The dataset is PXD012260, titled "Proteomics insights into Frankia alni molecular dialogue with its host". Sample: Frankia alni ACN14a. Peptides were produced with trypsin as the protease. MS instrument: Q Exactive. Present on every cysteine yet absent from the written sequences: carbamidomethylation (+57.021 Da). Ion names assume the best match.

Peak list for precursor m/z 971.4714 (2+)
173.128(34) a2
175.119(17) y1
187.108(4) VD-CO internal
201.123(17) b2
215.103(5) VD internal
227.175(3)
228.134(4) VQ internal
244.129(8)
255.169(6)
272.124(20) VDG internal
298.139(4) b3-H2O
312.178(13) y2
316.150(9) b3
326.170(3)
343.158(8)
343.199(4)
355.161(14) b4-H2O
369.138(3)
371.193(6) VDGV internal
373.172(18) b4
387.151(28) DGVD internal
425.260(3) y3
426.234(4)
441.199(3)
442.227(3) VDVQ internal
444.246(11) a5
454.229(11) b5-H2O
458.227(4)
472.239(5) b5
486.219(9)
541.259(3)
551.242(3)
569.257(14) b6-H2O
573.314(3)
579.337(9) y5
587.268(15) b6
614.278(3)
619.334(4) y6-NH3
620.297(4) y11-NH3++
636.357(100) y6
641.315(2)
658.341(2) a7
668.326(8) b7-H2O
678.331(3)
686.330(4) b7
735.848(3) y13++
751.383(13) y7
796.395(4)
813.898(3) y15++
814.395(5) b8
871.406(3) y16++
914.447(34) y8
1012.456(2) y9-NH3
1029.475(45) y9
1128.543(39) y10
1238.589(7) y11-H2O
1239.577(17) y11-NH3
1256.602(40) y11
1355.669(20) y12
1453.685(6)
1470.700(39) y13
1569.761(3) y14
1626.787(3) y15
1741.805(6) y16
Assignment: TVDGVDVQVDYDGPGLHR
P(correct): 99%
Elemental formula: C83H128N24O30; Bonds covered: 15 of 17; Stretches of unproven order: T1-V2, P14-G15